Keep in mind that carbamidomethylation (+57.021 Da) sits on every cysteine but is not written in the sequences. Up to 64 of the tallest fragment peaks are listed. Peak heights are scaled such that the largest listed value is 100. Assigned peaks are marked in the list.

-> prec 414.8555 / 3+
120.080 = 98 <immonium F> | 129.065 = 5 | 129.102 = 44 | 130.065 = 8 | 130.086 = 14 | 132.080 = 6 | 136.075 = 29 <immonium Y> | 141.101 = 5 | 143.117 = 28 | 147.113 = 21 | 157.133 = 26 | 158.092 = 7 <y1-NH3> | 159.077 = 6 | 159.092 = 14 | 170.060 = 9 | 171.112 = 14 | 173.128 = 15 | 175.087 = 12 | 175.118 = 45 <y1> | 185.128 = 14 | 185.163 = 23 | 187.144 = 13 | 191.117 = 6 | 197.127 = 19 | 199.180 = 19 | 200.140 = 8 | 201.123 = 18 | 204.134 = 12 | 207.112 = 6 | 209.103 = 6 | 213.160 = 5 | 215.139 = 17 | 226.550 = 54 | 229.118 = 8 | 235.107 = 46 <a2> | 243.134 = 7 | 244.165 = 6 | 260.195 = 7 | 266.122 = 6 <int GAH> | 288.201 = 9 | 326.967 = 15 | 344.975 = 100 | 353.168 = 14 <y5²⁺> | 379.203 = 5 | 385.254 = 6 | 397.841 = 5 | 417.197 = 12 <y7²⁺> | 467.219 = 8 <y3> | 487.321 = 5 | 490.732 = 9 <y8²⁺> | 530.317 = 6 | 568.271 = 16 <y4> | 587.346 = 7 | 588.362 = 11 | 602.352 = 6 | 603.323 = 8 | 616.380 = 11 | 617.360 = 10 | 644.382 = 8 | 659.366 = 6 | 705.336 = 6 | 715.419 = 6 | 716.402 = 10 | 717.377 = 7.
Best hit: DFFGAHTYQ(deam)R 0.85
Modified residues: deamidation on Q9; Molecular formula: C57H75N15O17; Theoretical neutral mass: 1241.5465 Da; Precursor mass error: -1.5 ppm; Intensity explained: 29%; Bond coverage: 6 of 9; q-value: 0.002; Precursor neutral mass: 1241.545 Da; Order not fixed by the main ion series: D1-F2, G4-A5, Y8-Q9

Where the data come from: Digestion: trypsin. The measurements were made on Orbitrap Exploris 480.